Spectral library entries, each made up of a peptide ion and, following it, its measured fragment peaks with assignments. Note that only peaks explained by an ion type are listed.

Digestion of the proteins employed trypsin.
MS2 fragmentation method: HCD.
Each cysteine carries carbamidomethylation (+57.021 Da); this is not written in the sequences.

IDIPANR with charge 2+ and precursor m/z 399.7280
(70.066;14) [imm P]
(86.097;100) [imm L/I]
(88.040;1) [imm D]
(141.102;1) [int PA-28]
(158.093;1) [y(1)-17]
(169.097;1) [int PA]
(175.119;6) [y(1)]
(201.123;8) [a(2)]
(229.119;9) [b(2)]
(272.135;2) [y(2)-17]
(360.200;3) [y(3)]
(440.226;4) [y(4)-17]
(457.252;29) [y(4)]
(570.336;7) [y(5)]
(685.363;5) [y(6)]
Assignment confidence: firm, 99%